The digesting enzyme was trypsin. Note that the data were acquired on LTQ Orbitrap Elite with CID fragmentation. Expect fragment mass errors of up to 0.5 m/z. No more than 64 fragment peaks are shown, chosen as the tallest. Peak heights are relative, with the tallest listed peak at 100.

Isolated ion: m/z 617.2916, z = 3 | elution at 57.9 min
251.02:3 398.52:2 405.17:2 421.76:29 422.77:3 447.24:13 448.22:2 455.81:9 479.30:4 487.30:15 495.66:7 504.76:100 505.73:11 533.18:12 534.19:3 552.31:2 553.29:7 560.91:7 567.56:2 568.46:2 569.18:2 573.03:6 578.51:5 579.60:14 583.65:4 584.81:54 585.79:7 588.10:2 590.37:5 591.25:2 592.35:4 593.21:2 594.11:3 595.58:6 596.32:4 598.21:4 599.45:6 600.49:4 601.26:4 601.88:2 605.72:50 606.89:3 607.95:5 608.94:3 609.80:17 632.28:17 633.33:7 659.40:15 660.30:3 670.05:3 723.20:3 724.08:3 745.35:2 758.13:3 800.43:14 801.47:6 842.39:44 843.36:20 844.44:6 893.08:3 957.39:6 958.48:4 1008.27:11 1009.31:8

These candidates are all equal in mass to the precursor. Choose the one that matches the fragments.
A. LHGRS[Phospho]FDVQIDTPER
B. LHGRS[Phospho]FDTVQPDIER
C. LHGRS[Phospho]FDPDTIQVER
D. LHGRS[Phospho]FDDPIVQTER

Best fit: D

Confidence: 0.99
Matched peaks:
251.02	b2
405.17	y3
421.76	y7 2+
447.24	b7 2+ or b4-NH3
455.81	b8-H3PO4 2+
479.30	y8 2+
504.76	b8 2+
533.18	y4
534.19	y4 M+1
560.91	b10-H3PO4 2+
579.60	y14 3+
584.81	parent-H3PO4 3+
609.80	b10 2+
632.28	y5
633.33	y5 M+1
659.40	b11 2+
745.35	y6
800.43	y13 2+
842.39	y7
843.36	y7 M+1
957.39	y8
958.48	y8 M+1
1008.27	b8
1009.31	b8 M+1